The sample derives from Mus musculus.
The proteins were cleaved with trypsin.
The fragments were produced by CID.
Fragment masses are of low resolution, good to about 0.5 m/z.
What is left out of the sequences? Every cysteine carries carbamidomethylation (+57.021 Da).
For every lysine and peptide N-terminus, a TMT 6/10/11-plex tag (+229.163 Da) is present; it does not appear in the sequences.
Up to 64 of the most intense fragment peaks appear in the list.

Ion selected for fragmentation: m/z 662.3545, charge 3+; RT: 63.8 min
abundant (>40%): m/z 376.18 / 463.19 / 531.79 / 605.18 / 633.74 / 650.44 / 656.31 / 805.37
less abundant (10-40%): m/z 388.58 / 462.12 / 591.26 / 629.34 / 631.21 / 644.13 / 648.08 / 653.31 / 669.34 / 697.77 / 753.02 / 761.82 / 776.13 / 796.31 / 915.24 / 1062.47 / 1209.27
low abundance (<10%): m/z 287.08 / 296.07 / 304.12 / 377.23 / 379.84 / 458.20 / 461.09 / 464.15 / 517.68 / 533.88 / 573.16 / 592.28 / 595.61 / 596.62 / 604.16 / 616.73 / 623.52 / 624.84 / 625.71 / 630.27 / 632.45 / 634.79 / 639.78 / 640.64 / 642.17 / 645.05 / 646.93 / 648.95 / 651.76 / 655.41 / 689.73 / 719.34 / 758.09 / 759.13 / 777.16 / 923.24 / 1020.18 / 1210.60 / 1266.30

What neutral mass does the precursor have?
In daltons, 1984.042, from (m/z − 1.00728) × 3.

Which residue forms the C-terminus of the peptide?
It is lysine (K).

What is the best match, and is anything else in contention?
LQDTNNFFGAGQSK
Reliability: secure

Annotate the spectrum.
805.37 (b13++) | 656.31 (precursor-H2O+++) | 633.74 (b9++) | 463.19 (y2) | 376.18 (y1) | 605.18 (b8++) | 531.79 (b7++) | 648.08 (y4) | 669.34 (b10++) | 697.77 (b11++) | 761.82 (b12++) | 1062.47 (b7) | 591.26 (y3) | 776.13 (y6) | 1209.27 (b8) | 388.58 (y6++) | 796.31 (b13-H2O++) | 631.21 (y4-NH3) | 915.24 (b6) | 753.02 (b12-H2O++) | 462.12 (y7++) | 624.84 (b9-H2O++) | 648.95 (y4 isotope) | 923.24 (y7) | 464.15 (y2 isotope) | 719.34 (y5) | 777.16 (y6 isotope) | 377.23 (y1 isotope) | 1266.30 (b9) | 573.16 (y3-H2O) | 296.07 (y3++) | 592.28 (y3 isotope)

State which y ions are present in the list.
y1, y2, y3, y4, y5, y6 and y7.

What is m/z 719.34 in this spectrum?
The peak at m/z 719.34 comes from y5, that is, the last 5 residues (AGQSK), charge 1+.

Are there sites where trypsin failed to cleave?
Count: 0.